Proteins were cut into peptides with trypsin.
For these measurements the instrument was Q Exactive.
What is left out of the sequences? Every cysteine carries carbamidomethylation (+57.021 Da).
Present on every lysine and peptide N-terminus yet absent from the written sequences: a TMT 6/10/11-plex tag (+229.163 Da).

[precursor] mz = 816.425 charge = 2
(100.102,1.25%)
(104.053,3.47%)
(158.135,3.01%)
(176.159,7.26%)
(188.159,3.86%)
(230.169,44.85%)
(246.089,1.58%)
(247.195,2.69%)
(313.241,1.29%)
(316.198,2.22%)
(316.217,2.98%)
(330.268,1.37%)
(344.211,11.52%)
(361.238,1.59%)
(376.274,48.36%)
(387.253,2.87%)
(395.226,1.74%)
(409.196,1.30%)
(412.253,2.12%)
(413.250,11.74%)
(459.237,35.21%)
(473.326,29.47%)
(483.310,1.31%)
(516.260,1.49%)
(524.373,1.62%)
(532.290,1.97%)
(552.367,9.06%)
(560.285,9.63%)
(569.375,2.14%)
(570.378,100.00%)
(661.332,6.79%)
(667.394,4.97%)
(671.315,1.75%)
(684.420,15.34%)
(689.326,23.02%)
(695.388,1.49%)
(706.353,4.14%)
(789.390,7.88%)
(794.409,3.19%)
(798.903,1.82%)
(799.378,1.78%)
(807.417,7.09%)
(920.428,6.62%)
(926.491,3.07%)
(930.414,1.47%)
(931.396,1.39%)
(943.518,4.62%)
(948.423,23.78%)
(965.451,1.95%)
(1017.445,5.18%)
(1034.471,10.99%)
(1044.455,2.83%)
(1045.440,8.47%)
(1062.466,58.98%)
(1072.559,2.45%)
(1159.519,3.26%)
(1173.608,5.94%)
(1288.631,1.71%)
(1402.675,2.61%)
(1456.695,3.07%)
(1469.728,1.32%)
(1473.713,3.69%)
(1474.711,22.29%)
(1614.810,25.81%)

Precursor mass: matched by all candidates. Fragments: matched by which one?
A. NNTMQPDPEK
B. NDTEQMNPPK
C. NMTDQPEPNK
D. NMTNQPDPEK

Answer: B
Matched b and y ions per candidate: 3 for A, 15 for B, 3 for C and 3 for D.

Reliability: very strong
Peak labels:
- 104.053: immonium M
- 230.169: intact tag
- 246.089: int(MN)
- 316.217: a(1)
- 344.211: b(1)
- 376.274: y(1)
- 459.237: b(2)
- 473.326: y(2)
- 532.290: a(3)
- 552.367: y(3)-H2O
- 560.285: b(3)
- 570.378: y(3)
- 661.332: a(4)
- 667.394: y(4)-NH3
- 671.315: b(4)-H2O
- 684.420: y(4)
- 689.326: b(4)
- 799.378: b(5)-H2O
- 807.417: p-H2O^2
- 920.428: a(6)
- 926.491: y(6)-NH3
- 930.414: b(6)-H2O
- 931.396: b(6)-NH3
- 943.518: y(6)
- 948.423: b(6)
- 1034.471: a(7)
- 1044.455: b(7)-H2O
- 1045.440: b(7)-NH3
- 1062.466: b(7)
- 1072.559: y(7)
- 1159.519: b(8)
- 1173.608: y(8)
- 1288.631: y(9)